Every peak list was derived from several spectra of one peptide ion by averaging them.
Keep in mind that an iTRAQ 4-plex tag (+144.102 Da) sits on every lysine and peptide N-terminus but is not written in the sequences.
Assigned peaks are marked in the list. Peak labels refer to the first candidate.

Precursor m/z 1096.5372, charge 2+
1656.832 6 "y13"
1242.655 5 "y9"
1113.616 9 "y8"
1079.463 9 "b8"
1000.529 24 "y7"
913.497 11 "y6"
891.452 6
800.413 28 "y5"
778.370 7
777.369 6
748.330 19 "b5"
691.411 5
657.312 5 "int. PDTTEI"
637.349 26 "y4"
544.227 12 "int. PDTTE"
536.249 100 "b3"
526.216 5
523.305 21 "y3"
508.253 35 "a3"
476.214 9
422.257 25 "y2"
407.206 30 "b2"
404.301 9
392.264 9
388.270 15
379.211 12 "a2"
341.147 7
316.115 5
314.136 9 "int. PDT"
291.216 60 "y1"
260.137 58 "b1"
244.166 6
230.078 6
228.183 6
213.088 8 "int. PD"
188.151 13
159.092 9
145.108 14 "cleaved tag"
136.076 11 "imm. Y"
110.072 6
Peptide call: DFEPDTTEISLYNTMK
Est. probability: 99%
PTMs: only the fixed ones | Elemental formula: C91[13C]6H150N20[15N]2O33S | Explained intensity: 81% | Stretches of unproven order: P4-D5

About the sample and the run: The sample is from Plasmodium falciparum. For these spectra the fragmentation method was HCD.